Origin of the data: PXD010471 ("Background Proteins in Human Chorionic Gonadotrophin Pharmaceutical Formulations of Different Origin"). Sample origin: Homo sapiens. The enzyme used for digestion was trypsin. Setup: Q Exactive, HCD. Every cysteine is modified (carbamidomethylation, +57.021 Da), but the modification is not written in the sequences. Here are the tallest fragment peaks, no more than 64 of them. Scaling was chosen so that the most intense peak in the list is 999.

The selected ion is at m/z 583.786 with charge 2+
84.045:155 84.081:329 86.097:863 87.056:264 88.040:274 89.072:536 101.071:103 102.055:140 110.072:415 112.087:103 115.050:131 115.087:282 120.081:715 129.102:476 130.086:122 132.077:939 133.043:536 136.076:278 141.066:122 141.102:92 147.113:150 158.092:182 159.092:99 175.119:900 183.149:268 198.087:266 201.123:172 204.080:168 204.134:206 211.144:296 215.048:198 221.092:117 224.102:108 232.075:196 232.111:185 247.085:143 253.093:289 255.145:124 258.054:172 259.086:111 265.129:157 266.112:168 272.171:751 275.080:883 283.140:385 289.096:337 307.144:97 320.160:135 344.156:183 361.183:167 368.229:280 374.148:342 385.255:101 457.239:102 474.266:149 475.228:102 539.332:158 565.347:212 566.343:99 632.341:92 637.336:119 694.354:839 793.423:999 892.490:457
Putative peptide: NCVVGYIGER, 99%
Elemental formula: C49H79N15O16S
Calculated mass: 1165.5550 Da
Intensity explained: 44%
Bond coverage: 7 of 9
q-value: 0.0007
From protein: Pro-epidermal growth factor (EGF, P01133)
Organism: Homo sapiens
Precursor neutral mass: 1165.557 Da
Cleavage: one end was not made by the enzyme
Fragment annotation:
mz,ion
175.119,y1
361.183,y3
474.266,y4
637.336,y5
694.354,y6
793.423,y7
892.490,y8
275.080,b2
374.148,b3
158.092,y1-NH3
344.156,y3-NH3
457.239,y4-NH3
258.054,b2-NH3
87.056,a1
247.085,a2
320.160,int(VGY)
84.045,immonium E-H2O
86.097,immonium L/I
102.055,immonium E
112.087,immonium R-NH3
133.043,immonium C(cam)
136.076,immonium Y